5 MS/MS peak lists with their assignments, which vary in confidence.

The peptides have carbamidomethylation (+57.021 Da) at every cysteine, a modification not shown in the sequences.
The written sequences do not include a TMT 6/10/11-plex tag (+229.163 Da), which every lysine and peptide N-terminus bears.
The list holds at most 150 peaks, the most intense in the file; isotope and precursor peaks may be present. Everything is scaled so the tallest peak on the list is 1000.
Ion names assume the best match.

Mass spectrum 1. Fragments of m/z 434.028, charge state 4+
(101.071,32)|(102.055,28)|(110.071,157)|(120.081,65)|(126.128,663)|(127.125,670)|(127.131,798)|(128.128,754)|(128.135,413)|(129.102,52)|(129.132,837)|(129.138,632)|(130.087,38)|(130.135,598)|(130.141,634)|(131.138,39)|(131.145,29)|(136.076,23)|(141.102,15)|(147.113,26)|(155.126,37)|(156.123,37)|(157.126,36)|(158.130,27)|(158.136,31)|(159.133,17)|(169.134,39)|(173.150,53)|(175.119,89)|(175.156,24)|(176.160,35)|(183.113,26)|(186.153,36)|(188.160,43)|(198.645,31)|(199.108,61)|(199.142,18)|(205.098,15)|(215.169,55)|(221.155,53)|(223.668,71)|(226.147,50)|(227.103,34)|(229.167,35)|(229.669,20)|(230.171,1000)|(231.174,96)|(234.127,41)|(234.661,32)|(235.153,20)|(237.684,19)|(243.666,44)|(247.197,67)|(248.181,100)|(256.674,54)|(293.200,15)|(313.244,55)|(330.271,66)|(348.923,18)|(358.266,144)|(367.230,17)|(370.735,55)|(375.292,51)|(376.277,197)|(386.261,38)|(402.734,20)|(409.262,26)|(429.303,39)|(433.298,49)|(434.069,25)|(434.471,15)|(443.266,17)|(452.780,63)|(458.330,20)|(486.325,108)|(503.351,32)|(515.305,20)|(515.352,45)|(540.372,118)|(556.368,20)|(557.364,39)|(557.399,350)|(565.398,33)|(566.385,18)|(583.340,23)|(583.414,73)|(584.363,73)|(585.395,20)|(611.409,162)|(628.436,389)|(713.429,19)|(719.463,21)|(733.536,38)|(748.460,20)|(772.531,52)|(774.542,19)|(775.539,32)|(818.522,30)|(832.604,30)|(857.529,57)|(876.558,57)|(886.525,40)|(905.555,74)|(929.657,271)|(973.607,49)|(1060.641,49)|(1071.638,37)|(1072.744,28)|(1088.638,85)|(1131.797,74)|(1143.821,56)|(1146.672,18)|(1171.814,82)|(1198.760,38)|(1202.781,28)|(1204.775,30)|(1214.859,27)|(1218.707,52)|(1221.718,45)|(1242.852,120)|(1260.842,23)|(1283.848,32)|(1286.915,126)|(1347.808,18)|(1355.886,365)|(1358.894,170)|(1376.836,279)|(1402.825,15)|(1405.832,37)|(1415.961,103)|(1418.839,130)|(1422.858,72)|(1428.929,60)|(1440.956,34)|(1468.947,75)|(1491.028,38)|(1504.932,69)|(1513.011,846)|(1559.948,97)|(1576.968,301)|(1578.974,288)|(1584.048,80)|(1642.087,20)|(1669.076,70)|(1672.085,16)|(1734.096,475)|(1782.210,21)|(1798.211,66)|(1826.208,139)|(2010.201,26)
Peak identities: [(376.28, "y1"), (409.26, "b3++"), (452.78, "b4++"), (1088.64, "b6"), (358.27, "y1-H2O"), (515.35, "y2-NH3"), (628.44, "y3-NH3"), (886.53, "b4-H2O"), (1060.64, "a6"), (102.06, "immonium E"), (230.17, "whole tag"), (126.13, "reporter ion"), (127.13, "reporter ion"), (127.13, "reporter ion"), (128.13, "reporter ion"), (128.14, "reporter ion"), (129.13, "reporter ion"), (129.14, "reporter ion"), (130.14, "reporter ion"), (130.14, "reporter ion"), (131.14, "reporter ion"), (131.15, "reporter ion"), (231.17, "whole tag iso1")]
ID: TEKSPSLRK (toss-up, 45%)

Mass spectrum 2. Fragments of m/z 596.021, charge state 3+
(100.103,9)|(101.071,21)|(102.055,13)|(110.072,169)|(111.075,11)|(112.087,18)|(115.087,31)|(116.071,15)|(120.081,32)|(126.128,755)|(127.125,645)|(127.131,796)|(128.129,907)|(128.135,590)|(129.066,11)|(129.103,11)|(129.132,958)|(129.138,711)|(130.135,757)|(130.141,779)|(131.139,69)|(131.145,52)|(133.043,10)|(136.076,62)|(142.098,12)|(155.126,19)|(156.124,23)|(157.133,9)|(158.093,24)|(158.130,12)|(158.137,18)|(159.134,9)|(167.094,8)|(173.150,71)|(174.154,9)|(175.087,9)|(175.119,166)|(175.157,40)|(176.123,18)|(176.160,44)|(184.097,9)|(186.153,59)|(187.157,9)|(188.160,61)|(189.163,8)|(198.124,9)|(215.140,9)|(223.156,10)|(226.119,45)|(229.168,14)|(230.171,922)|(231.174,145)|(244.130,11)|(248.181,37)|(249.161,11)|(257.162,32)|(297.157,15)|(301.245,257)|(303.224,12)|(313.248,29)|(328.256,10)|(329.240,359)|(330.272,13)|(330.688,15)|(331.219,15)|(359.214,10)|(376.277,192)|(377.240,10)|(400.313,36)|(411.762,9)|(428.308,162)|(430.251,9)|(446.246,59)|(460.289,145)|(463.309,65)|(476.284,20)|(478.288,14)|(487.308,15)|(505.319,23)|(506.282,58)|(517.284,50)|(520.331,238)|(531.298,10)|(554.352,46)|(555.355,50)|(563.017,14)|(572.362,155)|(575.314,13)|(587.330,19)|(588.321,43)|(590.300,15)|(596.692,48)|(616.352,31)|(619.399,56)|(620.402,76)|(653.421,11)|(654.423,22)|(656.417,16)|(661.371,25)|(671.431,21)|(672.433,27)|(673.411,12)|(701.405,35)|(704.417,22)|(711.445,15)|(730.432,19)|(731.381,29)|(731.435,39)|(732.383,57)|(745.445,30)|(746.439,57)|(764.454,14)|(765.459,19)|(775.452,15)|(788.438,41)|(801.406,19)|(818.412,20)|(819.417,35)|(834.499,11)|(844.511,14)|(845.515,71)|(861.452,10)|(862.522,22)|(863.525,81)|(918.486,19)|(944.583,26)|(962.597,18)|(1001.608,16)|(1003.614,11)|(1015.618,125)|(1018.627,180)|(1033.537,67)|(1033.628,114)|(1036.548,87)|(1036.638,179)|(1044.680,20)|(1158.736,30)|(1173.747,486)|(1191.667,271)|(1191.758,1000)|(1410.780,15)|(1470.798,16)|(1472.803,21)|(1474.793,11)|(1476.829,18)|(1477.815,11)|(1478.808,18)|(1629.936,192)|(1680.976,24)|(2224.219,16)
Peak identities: none
ID: unidentified

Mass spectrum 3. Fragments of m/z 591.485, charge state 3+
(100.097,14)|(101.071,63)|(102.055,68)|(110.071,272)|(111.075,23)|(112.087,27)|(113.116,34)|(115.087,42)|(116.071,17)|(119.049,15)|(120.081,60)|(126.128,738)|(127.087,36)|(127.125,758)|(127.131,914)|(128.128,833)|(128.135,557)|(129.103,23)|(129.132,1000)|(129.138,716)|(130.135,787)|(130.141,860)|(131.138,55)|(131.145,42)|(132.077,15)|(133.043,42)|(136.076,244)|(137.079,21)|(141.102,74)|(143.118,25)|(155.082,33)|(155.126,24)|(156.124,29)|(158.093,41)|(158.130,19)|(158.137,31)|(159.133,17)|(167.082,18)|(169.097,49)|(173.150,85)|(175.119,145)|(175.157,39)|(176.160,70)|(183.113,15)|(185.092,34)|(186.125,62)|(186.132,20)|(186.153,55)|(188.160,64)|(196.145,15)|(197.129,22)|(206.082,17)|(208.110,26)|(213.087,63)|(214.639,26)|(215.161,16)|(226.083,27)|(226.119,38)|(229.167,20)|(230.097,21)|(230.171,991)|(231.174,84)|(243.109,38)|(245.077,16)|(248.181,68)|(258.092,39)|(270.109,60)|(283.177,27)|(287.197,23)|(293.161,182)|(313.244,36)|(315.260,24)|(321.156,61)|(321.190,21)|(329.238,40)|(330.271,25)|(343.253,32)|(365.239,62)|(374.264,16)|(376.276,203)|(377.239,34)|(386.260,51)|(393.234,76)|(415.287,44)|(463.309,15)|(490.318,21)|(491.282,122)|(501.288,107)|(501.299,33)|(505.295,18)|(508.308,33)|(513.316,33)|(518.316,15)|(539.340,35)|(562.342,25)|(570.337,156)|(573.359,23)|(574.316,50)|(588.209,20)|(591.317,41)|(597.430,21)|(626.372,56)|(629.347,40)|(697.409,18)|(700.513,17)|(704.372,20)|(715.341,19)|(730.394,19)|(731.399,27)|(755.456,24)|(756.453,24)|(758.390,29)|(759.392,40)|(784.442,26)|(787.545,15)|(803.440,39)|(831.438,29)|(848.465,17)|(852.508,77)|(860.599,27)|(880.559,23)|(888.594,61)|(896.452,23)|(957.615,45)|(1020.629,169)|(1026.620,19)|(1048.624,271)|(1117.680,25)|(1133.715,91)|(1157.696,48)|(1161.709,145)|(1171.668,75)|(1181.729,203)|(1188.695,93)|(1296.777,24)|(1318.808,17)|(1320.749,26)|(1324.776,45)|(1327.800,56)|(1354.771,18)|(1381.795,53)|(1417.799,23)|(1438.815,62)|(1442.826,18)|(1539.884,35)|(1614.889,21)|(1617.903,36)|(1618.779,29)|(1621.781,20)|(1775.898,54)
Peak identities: none
ID: unassigned

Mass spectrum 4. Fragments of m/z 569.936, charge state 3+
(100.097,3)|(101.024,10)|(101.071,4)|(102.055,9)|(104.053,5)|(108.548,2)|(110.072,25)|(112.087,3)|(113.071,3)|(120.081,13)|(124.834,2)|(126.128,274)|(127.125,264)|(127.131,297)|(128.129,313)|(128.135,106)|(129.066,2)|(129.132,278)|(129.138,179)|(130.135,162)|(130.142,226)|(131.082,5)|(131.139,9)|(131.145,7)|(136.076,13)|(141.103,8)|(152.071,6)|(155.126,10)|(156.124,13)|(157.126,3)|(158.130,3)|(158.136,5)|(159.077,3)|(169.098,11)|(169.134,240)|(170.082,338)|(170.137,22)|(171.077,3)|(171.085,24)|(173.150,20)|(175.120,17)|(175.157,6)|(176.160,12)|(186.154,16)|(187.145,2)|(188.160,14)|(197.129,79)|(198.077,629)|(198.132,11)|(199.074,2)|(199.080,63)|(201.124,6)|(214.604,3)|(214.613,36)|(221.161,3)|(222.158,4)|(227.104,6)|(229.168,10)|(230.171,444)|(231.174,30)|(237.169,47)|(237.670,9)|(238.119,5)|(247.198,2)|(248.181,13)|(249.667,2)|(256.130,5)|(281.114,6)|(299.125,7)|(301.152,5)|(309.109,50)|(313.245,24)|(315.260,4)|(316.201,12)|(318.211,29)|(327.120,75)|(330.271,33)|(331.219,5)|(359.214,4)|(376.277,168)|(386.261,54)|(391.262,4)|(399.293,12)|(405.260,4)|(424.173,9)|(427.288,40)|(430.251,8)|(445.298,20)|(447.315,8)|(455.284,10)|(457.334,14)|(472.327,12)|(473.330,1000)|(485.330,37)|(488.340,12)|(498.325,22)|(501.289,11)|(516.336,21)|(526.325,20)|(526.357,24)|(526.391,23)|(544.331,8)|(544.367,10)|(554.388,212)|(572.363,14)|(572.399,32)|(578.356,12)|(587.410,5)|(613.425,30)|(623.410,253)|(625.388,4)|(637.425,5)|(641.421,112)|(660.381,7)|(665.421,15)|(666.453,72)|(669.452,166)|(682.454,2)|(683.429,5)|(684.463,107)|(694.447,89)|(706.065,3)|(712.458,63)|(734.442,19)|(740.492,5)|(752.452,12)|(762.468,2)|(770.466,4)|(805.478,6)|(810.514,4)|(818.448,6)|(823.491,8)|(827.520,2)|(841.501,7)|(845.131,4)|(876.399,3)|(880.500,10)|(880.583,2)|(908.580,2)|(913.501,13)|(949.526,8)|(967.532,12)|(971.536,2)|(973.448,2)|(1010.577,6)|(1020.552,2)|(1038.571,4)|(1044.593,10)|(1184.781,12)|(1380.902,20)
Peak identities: none
ID: unassigned

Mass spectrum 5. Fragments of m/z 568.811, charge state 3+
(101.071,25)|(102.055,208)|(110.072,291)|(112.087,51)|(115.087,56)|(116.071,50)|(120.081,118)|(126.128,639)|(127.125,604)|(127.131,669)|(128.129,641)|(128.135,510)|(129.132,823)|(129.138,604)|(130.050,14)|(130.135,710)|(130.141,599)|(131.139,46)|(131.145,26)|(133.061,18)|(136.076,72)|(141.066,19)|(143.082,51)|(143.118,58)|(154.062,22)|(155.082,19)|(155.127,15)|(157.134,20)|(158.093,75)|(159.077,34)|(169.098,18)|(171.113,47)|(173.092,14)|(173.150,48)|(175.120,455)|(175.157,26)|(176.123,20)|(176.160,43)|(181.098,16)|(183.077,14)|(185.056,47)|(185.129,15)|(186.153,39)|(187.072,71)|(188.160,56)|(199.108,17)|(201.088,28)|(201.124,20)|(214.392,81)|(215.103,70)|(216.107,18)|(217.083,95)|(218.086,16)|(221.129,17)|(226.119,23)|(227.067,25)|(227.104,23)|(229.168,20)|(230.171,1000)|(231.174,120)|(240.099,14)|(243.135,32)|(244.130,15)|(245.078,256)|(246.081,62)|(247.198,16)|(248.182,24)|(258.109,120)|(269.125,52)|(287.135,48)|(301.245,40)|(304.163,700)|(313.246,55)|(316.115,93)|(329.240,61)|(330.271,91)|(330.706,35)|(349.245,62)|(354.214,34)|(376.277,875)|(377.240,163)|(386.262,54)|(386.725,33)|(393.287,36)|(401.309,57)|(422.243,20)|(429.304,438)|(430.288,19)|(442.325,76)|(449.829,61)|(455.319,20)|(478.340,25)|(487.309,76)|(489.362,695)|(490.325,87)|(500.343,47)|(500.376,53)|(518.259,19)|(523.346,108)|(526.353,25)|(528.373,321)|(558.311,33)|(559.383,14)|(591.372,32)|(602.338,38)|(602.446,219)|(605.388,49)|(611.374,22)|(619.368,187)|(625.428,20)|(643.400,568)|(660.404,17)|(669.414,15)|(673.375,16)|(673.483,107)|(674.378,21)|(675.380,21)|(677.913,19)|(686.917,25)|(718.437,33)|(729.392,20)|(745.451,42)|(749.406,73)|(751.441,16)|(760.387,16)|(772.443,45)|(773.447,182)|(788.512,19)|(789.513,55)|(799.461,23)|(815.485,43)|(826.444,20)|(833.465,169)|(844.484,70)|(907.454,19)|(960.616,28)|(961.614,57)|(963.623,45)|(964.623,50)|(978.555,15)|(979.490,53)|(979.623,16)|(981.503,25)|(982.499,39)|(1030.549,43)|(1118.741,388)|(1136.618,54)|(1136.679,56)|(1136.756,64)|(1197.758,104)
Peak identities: none
ID: no confident match

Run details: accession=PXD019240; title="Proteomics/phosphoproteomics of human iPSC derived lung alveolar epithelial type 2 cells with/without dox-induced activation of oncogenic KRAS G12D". This one is from Homo sapiens. Digested with trypsin. Instrument of acquisition: Q Exactive HF-X. Multiply charged fragments may be listed at their singly charged m/z, since the data were charge-deconvoluted.